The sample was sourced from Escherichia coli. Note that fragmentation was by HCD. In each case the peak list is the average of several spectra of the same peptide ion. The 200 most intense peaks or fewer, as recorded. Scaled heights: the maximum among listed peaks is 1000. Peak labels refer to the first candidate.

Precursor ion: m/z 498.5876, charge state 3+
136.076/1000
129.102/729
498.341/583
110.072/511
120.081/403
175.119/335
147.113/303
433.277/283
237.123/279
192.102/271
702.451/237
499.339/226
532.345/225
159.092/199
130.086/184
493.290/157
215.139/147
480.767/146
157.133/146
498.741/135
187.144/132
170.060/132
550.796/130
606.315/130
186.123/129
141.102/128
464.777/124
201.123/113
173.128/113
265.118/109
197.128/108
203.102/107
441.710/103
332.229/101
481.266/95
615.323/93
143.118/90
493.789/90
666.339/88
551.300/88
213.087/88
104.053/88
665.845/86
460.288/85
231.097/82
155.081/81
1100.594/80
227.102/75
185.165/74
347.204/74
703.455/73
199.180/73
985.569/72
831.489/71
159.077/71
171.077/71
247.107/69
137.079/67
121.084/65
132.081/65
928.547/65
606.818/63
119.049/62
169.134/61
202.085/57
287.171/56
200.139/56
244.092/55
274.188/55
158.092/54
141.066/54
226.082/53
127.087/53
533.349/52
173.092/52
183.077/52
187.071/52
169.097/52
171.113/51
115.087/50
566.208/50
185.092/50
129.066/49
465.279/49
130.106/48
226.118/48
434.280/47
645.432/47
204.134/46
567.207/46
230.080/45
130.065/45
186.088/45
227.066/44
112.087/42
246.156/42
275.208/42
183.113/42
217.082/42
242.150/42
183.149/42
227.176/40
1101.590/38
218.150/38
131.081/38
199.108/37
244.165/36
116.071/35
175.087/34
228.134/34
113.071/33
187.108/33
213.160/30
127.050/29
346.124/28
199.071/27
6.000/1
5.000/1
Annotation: 147.113 (y1); 275.208 (y2); 332.229 (y3); 433.277 (y4); 532.345 (y5); 645.432 (y6); 702.451 (y7); 831.489 (y8); 928.547 (y9); 464.777 (y9^2); 985.569 (y10); 493.290 (y10^2); 1100.594 (y11); 550.796 (y11^2); 615.323 (y12^2); 665.845 (y13^2); 265.118 (b2); 566.208 (b5); 129.102 (y1-18); 130.086 (y1-17); 606.315 (y12-18^2); 247.107 (b2-18); 237.123 (a2); 287.171 (int(TGK)); 346.124 (int(TEN[Deamidated])); 136.076 (Imm-Y); 130.106 (y1-18 M+1); 137.079 (Imm-Y M+1); 434.280 (y4 M+1); 465.279 (y9^2 M+1); 493.789 (y10^2 M+1); 533.349 (y5 M+1); 551.300 (y11^2 M+1); 606.818 (y12-18^2 M+1); 666.339 (y13^2 M+1); 703.455 (y7 M+1); 1101.590 (y11 M+1)
Peptide matches:
  YTEN[Deamidated]GPEGLVTGKK, secure
PTMs: deamidation on N4 | Elemental formula: C65H104N16O24 | Source protein: FMN-dependent NADH:quinone oxidoreductase (azoR, P41407) | Order not fixed by the main ion series: none